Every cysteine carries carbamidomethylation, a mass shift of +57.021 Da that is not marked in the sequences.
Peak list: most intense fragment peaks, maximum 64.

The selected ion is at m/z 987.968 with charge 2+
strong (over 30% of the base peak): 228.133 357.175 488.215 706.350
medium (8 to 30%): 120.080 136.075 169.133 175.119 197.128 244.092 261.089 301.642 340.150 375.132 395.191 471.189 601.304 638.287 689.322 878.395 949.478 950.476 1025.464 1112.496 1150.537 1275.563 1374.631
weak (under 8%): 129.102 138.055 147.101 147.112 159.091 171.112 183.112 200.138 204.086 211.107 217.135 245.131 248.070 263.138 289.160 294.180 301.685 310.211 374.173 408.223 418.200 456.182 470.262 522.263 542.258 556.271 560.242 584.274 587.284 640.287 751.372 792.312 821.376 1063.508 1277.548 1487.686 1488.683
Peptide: LNEMIVYSFGDPSNNFK
ID confidence: near certain
Matched intensity: 71%
Annotation: 147.112 [y1], 294.180 [y2], 408.223 [y3], 522.263 [y4], 706.350 [y6], 821.376 [y7], 878.395 [y8], 1025.464 [y9], 1112.496 [y10], 1275.563 [y11], 638.287 [y11++], 1374.631 [y12], 228.133 [b2], 357.175 [b3], 488.215 [b4], 601.304 [b5], 129.102 [y1-H2O], 689.322 [y6-NH3], 211.107 [b2-NH3], 340.150 [b3-NH3], 471.189 [b4-NH3], 584.274 [b5-NH3], 200.138 [a2], 217.135 [internal-MI-CO], 244.092 [internal-NE], 245.131 [internal-MI], 261.089 [internal-EM], 263.138 [internal-VY], 374.173 [internal-EMI], 375.132 [internal-NEM], 560.242 [internal-PSNNF], 120.080 [immonium F], 136.075 [immonium Y]

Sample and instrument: Enzyme used for proteolysis: trypsin. For these measurements the instrument was Q Exactive HF and fragmentation was done by HCD.